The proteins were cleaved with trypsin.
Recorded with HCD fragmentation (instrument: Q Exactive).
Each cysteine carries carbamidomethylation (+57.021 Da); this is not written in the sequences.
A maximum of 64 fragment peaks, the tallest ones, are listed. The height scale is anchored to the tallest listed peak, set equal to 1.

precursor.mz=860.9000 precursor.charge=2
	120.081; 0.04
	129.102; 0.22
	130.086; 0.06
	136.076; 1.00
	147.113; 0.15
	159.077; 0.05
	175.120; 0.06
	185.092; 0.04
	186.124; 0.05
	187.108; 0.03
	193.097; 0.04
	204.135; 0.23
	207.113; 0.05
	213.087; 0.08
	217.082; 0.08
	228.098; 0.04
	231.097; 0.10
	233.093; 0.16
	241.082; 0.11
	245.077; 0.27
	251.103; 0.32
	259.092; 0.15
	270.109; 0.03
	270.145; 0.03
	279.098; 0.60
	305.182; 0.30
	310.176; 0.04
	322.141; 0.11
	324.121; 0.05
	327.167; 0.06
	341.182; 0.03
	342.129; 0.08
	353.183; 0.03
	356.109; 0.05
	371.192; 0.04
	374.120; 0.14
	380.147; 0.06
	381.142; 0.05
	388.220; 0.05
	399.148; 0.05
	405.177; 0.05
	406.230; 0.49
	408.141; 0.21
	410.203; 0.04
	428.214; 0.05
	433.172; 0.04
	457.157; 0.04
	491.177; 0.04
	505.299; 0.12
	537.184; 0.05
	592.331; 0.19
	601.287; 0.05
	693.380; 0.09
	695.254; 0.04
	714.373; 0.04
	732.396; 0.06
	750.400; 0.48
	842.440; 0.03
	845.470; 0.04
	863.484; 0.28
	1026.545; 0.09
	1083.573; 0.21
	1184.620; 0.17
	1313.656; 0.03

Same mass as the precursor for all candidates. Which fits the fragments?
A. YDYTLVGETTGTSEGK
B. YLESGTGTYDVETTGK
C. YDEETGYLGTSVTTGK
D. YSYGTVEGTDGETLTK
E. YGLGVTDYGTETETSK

C, namely YDEETGYLGTSVTTGK.

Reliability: 99%
Peak assignments: 147.113 -> y1 +K, 204.135 -> y2 +G, 305.182 -> y3 +T, 406.230 -> y4 +T, 505.299 -> y5 +V, 592.331 -> y6 +S, 693.380 -> y7 +T, 750.400 -> y8 +G, 863.484 -> y9 +L, 1026.545 -> y10 +Y, 1083.573 -> y11 +G, 1184.620 -> y12 +T, 1313.656 -> y13 +E, 279.098 -> b2 +YD, 408.141 -> b3 +E, 537.184 -> b4 +E, 695.254 -> b6 +TG, 129.102 -> y1-18, 130.086 -> y1-17, 186.124 -> y2-18, 187.108 -> y2-17, 388.220 -> y4-18, 732.396 -> y8-18, 845.470 -> y9-18, 251.103 -> a2, 380.147 -> a3, 159.077 -> internal TG, 213.087 -> internal ET-18, 217.082 -> internal DE-28, 231.097 -> internal ET, 241.082 -> internal EE-18, 245.077 -> internal DE, 259.092 -> internal EE, 322.141 -> internal TGY, 356.109 -> internal DEE-18, 374.120 -> internal DEE, 136.076 -> immonium Y